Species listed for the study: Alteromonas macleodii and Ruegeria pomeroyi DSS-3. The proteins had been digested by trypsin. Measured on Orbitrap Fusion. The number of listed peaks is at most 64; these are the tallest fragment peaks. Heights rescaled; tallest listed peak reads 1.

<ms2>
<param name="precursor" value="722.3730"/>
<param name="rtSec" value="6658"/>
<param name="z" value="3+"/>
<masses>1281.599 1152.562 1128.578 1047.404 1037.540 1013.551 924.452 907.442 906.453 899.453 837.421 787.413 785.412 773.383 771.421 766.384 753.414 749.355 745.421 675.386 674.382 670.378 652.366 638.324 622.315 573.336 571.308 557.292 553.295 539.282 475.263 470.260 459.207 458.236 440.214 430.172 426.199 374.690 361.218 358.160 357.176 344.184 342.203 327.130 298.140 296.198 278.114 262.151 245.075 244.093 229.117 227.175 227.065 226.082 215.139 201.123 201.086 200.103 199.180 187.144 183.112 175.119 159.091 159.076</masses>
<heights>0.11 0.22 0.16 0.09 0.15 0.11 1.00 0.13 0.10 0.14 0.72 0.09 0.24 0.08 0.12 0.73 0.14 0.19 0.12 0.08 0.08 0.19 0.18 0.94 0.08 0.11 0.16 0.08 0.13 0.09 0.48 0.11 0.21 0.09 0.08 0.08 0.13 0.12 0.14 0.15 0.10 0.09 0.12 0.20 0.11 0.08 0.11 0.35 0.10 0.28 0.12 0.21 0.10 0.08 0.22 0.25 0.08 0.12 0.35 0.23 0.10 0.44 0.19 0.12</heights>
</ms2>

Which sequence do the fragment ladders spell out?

The precursor at m/z 722.3730 with charge 3+ has a neutral mass of 2164.097 Da.

Here is the y series, read from the C-terminus and starting from water plus a proton (19.018):
y1 175.119: +156.101 = R
y2 262.151: +87.032 = S
y3 361.218: +99.067 = V
y4 475.263: +114.045 = N
y5 638.324: +163.061 = Y
y6 766.384: +128.060 = Q
y7 837.421: +71.037 = A
y8 924.452: +87.031 = S
y9 1037.540: +113.088 = L/I
y10 1152.562: +115.022 = D
y11 1281.599: +129.037 = E
From the last y ion to the intact peptide (MH+): 883.51 = a stretch that the mass alone does not identify

b ladder as read from the N-terminus, with a proton (1.007) as the base:
b2 227.175: +226.168 = possibly L/I + L/I
b3 342.203: +115.028 = D
b4 470.260: +128.057 = Q
b5 571.308: +101.048 = T
b6 670.378: +99.070 = V
b7 771.421: +101.043 = T
b9 1013.551: +242.130 = maybe E + L/I, or K + N; order not shown
b10 1128.578: +115.027 = D

Across the two ladders, b 771.421 to the complement of y 1281.599: 113.09 = L/I

Reading, N- to C-terminus: [226.168]DQTVTLEDLSAQYNVSR (unresolved stretches are given as masses). L = Leu or Ile.

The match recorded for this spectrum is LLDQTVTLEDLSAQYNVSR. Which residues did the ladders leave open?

- LL: calculated 226.168, observed 226.168
Its calculated mass is 2164.101 Da, and the precursor gives 2164.097.

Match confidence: 0.99
Assigned peaks: 159.076 (internal SA), 175.119 (y1), 183.112 (internal TV-H2O), 187.144 (internal TL-CO), 199.180 (a2), 200.103 (internal AQ), 201.123 (internal TV), 215.139 (internal TL), 227.065 (internal ED-H2O), 227.175 (b2), 229.117 (internal LD), 244.093 (internal DQ), 245.075 (internal ED), 262.151 (y2), 278.114 (internal YN), 342.203 (b3), 344.184 (internal TLE), 357.176 (internal LDQ), 358.160 (internal LED), 361.218 (y3), 374.690 (y6-H2O++), 458.236 (y4-NH3), 459.207 (internal TLED), 470.260 (b4), 475.263 (y4), 553.295 (b5-H2O), 571.308 (b5), 638.324 (y5), 652.366 (b6-H2O), 670.378 (b6), 749.355 (y6-NH3), 753.414 (b7-H2O), 766.384 (y6), 771.421 (b7), 837.421 (y7), 924.452 (y8), 1013.551 (b9), 1037.540 (y9), 1128.578 (b10), 1152.562 (y10), 1281.599 (y11)
Probably mixed in: TDMGGQGGDIDVAEAATGLIDR/3 at m/z 721.34, with 573.336 (y5), 674.382 (y6), 745.421 (y7), 1047.404 (b11)